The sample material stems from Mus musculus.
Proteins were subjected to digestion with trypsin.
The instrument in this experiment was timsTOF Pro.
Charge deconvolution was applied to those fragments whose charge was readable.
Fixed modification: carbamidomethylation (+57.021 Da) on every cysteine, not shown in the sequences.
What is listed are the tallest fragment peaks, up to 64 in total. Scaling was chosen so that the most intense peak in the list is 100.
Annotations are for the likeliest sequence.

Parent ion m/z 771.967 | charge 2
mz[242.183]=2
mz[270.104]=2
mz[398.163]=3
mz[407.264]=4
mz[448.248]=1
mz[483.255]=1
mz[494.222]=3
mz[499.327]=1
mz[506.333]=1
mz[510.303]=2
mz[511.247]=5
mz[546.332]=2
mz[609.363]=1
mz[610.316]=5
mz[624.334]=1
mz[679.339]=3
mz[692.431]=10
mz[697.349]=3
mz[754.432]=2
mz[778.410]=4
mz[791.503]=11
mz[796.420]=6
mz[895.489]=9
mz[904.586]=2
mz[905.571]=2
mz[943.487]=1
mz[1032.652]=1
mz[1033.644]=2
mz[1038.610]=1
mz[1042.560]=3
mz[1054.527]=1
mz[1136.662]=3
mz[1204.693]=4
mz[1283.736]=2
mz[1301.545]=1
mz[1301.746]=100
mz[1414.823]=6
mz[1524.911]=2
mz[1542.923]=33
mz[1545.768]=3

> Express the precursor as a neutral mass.
Result 1541.919 Da; calc: (m/z − 1.00728) × 2.

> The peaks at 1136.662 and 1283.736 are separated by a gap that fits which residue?
The gap equals 147.074 and corresponds to phenylalanine (F), which has a residue mass of 147.068.

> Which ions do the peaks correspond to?
407.264 is y3, 506.333 is y4, 692.431 is y6, 791.503 is y7, 904.586 is y8, 1032.652 is y9, 1204.693 is y11, 1301.746 is y12, 1414.823 is y13, 242.183 is b2, 1136.662 is b11, 1283.736 is b12, 510.303 is b10-H2O++, 1542.923 is precursor, 398.163 is int(PGDQ), 511.247 is int(PGDQI), 610.316 is int(PGDQIV)

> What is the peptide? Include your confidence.
1. KIPGDQIVSVVFIK, 99%

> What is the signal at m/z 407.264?
The ion at m/z 407.264 is y3, corresponding to the last 3 residues (FIK), charge 1+.

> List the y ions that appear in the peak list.
y3, y4, y6, y7, y8, y9, y11, y12 and y13.

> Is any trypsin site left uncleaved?
The count is 1, after K1.

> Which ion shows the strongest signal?
Assignment for m/z 1301.746: y12, i.e. the last 12 residues (PGDQIVSVVFIK), charge 1+.